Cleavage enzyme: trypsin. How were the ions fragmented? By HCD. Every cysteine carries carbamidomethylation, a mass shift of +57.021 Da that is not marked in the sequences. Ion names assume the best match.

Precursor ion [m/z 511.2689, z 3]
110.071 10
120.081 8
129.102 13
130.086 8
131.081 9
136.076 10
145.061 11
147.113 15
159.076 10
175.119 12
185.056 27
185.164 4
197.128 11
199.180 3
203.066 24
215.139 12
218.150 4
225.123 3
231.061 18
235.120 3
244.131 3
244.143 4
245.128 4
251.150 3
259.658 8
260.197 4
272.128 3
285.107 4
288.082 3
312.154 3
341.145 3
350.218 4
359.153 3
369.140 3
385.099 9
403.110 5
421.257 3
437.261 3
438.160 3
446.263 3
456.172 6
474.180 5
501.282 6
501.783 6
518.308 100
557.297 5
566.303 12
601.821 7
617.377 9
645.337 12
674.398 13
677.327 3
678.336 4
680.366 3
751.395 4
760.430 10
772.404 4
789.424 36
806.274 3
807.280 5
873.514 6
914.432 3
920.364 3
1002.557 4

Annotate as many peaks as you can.
y1 147.11
y6 760.43
y7 873.51
y7²⁺ 437.26
y8 1002.56
y8²⁺ 501.78
y9²⁺ 566.30
y10²⁺ 601.82
y11²⁺ 645.34
y1-H2O 129.10
y1-NH3 130.09
y9-H2O²⁺ 557.30
b2-H2O 225.12
b3-H2O 312.15
a2 215.14

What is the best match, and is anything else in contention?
{"ELSAEELSQRLEK": "99%"}

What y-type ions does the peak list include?
y1, y6, y7, y8, y9, y10 and y11.

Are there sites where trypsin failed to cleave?
n = 1; after R10.